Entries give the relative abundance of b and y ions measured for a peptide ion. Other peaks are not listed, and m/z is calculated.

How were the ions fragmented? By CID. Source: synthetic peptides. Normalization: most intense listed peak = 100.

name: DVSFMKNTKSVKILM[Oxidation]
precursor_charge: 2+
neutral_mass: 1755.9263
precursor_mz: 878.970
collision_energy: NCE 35
mz: [279.137, 302.135, 392.221, 449.203, 462.218, 468.283, 520.316, 525.305, 526.266, 580.244, 589.352, 619.316, 619.385, 654.873, 683.363, 706.417, 708.339, 728.407, 739.905, 771.923, 796.447, 821.457, 822.381, 834.512, 923.429, 935.559, 1049.602, 1051.524, 1138.556, 1177.697, 1237.625, 1308.738, 1365.719, 1455.806, 1478.804, 1542.838, 1591.888]
intensity: [7, 2, 5, 3, 1, 3, 12, 1, 1, 11, 7, 8, 8, 7, 17, 16, 5, 51, 45, 23, 100, 37, 26, 12, 7, 9, 22, 15, 4, 15, 16, 5, 11, 1, 11, 1, 1]
annotation: ["y2", "b3", "y3", "b4", "b8^2", "y8^2", "y4", "y9^2", "b9^2", "b5", "y10^2", "b11^2", "y5", "y11^2", "b12^2", "y6", "b6", "y12^2", "b13^2", "y13^2", "b14^2", "y14^2", "b7", "y7", "b8", "y8", "y9", "b9", "b10", "y10", "b11", "y11", "b12", "y12", "b13", "y13", "b14"]

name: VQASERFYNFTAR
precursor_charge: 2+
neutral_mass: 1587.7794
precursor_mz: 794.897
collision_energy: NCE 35
mz: [228.134, 246.156, 299.171, 347.204, 386.193, 386.203, 491.243, 494.272, 515.246, 537.778, 548.265, 602.299, 608.315, 621.799, 645.815, 671.347, 681.333, 707.841, 745.363, 771.378, 818.416, 918.447, 981.479, 1074.548, 1095.522, 1203.591, 1242.590, 1290.623, 1343.638, 1361.660, 1414.675]
intensity: [3, 2, 5, 9, 2, 2, 1, 12, 4, 100, 2, 8, 25, 4, 8, 21, 18, 1, 8, 35, 7, 61, 19, 4, 25, 2, 21, 1, 13, 1, 42]
annotation: ["b2", "y2", "b3", "y3", "y6^2", "b4", "b8^2", "y4", "b5", "y8^2", "b9^2", "y9^2", "y5", "b10^2", "y10^2", "b6", "y11^2", "b12^2", "y12^2", "y6", "b7", "y7", "b8", "y8", "b9", "y9", "b10", "y10", "b11", "y11", "b12"]

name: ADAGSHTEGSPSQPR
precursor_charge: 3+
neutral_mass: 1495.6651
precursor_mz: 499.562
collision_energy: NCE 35
mz: [175.119, 187.071, 200.619, 244.135, 258.108, 272.172, 292.661, 315.130, 320.638, 336.177, 364.688, 385.159, 400.230, 402.162, 413.670, 429.209, 457.186, 505.712, 539.221, 548.263, 549.228, 584.315, 591.779, 613.258, 620.289, 640.269, 655.808, 661.784, 671.347, 713.321, 728.369, 769.311, 826.333, 857.411, 913.365, 958.459, 1097.449]
intensity: [1, 11, 1, 1, 4, 5, 74, 1, 1, 4, 2, 5, 5, 1, 1, 1, 29, 1, 1, 1, 2, 43, 2, 4, 18, 1, 100, 1, 2, 11, 4, 3, 2, 1, 22, 1, 1]
annotation: ["y1", "b2", "y3^2", "y4^2", "b3", "y2", "y5^2", "b4", "b7^2", "y6^2", "y7^2", "b8^2", "y3", "b5", "b9^2", "y8^2", "b10^2", "b11^2", "b6", "y10^2", "b12^2", "y5", "y11^2", "b13^2", "y12^2", "b7", "y13^2", "b14^2", "y6", "y14^2", "y7", "b8", "b9", "y8", "b10", "y9", "b12"]

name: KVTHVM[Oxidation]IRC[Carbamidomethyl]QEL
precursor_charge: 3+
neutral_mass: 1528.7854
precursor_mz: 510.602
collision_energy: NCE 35
mz: [165.113, 228.171, 233.642, 261.145, 329.218, 353.171, 356.694, 389.203, 413.236, 491.287, 532.765, 549.234, 565.346, 571.302, 601.294, 635.331, 651.818, 699.853, 701.352, 705.335, 712.381, 818.419, 825.465, 965.454, 981.566, 1064.523, 1141.597, 1201.582, 1269.656]
intensity: [1, 1, 1, 2, 1, 1, 3, 1, 2, 5, 5, 2, 2, 5, 3, 12, 11, 100, 47, 4, 1, 5, 1, 4, 1, 1, 1, 1, 1]
annotation: ["b3^2", "b2", "b4^2", "y2", "b3", "y5^2", "b6^2", "y3", "b7^2", "b8^2", "y8^2", "y4", "b5", "b9^2", "y9^2", "b10^2", "y10^2", "b11^2", "y11^2", "y5", "b6", "y6", "b7", "y7", "b8", "y8", "b9", "y9", "b10"]

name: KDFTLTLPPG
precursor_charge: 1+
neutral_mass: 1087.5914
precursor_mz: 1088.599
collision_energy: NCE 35
mz: [383.229, 391.198, 484.277, 492.245, 597.361, 605.329, 698.408, 706.377, 819.461, 845.477, 916.514, 960.504, 1013.567]
intensity: [1, 1, 1, 1, 1, 5, 1, 3, 100, 1, 5, 1, 6]
annotation: ["y4", "b3", "y5", "b4", "y6", "b5", "y7", "b6", "b7", "y8", "b8", "y9", "b9"]

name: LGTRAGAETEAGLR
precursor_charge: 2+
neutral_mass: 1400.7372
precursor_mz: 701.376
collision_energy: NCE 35
mz: [272.160, 288.203, 314.182, 345.224, 388.201, 416.262, 423.719, 428.262, 429.227, 452.230, 487.749, 493.749, 499.299, 529.267, 545.304, 556.320, 557.778, 565.799, 614.320, 616.323, 627.357, 644.834, 646.352, 756.400, 775.394, 846.432, 857.448, 903.453, 974.490, 986.490, 1057.527, 1114.549, 1130.591, 1227.633, 1231.639]
intensity: [4, 2, 1, 6, 1, 100, 1, 20, 5, 1, 1, 2, 6, 3, 8, 3, 9, 4, 6, 13, 11, 7, 66, 50, 19, 16, 8, 53, 67, 89, 20, 24, 1, 30, 1]
annotation: ["b3", "y2", "b7^2", "y3", "y7^2", "y4", "y8^2", "b4", "b9^2", "y9^2", "y10^2", "b10^2", "b5", "b11^2", "y5", "b6", "b12^2", "y11^2", "b13^2", "y12^2", "b7", "y13^2", "y6", "b8", "y7", "y8", "b9", "y9", "y10", "b10", "b11", "b12", "y11", "b13", "y12"]

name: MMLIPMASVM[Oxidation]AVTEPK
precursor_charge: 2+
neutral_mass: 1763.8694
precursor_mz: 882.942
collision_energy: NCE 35
mz: [263.088, 373.208, 376.172, 474.256, 489.252, 489.256, 573.324, 586.309, 590.291, 638.817, 644.361, 695.359, 717.350, 788.387, 791.397, 817.422, 875.419, 890.465, 974.487, 977.497, 1048.534, 1121.523, 1179.575, 1192.560, 1276.628, 1291.628, 1389.712, 1392.676, 1502.796, 1521.718, 1618.771, 1633.836]
intensity: [3, 1, 16, 2, 14, 14, 1, 1, 1, 15, 1, 5, 3, 3, 3, 2, 1, 1, 2, 5, 2, 1, 1, 1, 100, 3, 2, 2, 1, 5, 1, 1]
annotation: ["b2", "y3", "b3", "y4", "y9^2", "b4", "y5", "b5", "y11^2", "y12^2", "y6", "y13^2", "b6", "b7", "y7", "y15^2", "b8", "y8", "b9", "y9", "y10", "b10", "y11", "b11", "y12", "b12", "y13", "b13", "y14", "b14", "b15", "y15"]

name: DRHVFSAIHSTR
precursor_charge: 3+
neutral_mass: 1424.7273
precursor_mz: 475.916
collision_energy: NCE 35
mz: [175.119, 182.103, 205.101, 250.632, 254.635, 272.135, 276.167, 307.174, 328.169, 342.693, 363.199, 371.685, 386.209, 407.204, 409.194, 459.743, 463.746, 500.258, 508.263, 509.277, 532.275, 575.791, 577.807, 613.342, 626.315, 655.331, 684.379, 742.363, 771.411, 813.400, 918.479, 926.484, 1017.548, 1063.543, 1154.607]
intensity: [10, 1, 1, 45, 3, 6, 5, 12, 11, 7, 74, 16, 14, 32, 18, 26, 72, 100, 24, 10, 25, 6, 13, 26, 7, 9, 9, 4, 18, 25, 4, 24, 1, 1, 1]
annotation: ["y1", "y3^2", "b3^2", "y4^2", "b4^2", "b2", "y2", "y5^2", "b5^2", "y6^2", "y3", "b6^2", "y7^2", "b7^2", "b3", "y8^2", "b8^2", "y4", "b4", "y9^2", "b9^2", "b10^2", "y10^2", "y5", "b11^2", "b5", "y6", "b6", "y7", "b7", "y8", "b8", "y9", "b9", "y10"]

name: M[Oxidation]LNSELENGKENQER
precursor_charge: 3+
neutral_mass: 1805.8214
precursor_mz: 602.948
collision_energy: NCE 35
mz: [175.119, 216.614, 261.127, 304.162, 338.156, 375.170, 402.204, 430.715, 432.220, 462.202, 487.736, 546.263, 552.257, 566.769, 591.244, 608.799, 631.290, 673.321, 675.306, 688.312, 704.328, 716.837, 752.341, 773.858, 803.401, 816.862, 830.400, 833.371, 860.422, 947.414, 974.465, 1004.435, 1103.508, 1132.530, 1216.592, 1261.573]
intensity: [1, 1, 8, 1, 1, 4, 1, 3, 1, 2, 10, 3, 9, 4, 10, 4, 1, 9, 5, 1, 1, 21, 1, 100, 1, 1, 11, 1, 1, 1, 1, 1, 1, 1, 1, 1]
annotation: ["y1", "y3^2", "b2", "y2", "y5^2", "b3", "y6^2", "y7^2", "y3", "b4", "y8^2", "y4", "y9^2", "b10^2", "b5", "y10^2", "b11^2", "y11^2", "y5", "b12^2", "b6", "y12^2", "b13^2", "y13^2", "y6", "b14^2", "y14^2", "b7", "y7", "b8", "y8", "b9", "y9", "b10", "y10", "b11"]